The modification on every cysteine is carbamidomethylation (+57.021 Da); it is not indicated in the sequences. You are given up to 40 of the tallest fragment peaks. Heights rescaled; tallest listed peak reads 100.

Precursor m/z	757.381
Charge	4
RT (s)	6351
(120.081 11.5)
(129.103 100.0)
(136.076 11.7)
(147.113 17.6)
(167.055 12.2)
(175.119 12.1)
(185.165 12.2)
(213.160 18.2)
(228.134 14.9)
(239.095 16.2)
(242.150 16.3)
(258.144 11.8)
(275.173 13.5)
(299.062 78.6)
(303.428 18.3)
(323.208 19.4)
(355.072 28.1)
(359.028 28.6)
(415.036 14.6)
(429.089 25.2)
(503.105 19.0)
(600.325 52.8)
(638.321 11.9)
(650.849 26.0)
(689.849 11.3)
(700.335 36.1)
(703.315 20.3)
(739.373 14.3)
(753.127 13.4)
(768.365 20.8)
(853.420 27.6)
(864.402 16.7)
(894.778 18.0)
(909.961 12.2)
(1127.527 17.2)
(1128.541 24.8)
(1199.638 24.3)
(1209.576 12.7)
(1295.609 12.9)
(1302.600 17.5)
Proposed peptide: ESKPPKPADEEIGIIQTSTEHTFSEQK
Certainty: 90%
Also possible: none in contention
Calculated monoisotopic mass: 3025.4880 Da
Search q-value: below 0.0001
Protein: Microtubule-associated protein 2 (MAP2, P11137)
Position in protein: 459-485
Organism: Homo sapiens
Order not shown by the fragments: E1-K3, P4-E11, I15-H21, F23-E25
Identified fragments: 147.113 (y1); 275.173 (y2); 638.321 (y5); 739.373 (y6); 768.365 (y13(2+)); 853.420 (y15(2+)); 909.961 (y16(2+)); 894.778 (y24(3+)); 689.849 (b13(2+)); 129.103 (y1-18); 258.144 (y2-17); 703.315 (y12-17(2+)); 753.127 (parent-17(4+)); 323.208 (int(KPP)); 120.081 (imm(F))

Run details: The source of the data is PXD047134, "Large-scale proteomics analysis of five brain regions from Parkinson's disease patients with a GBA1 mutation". organism=Homo sapiens. Recorded for this sample: material: brain tissue; clinical group: idiopathic Parkinson's disease. Enzymatic digestion was performed using trypsin. Fragmentation was carried out by HCD, with Q Exactive HF as the instrument.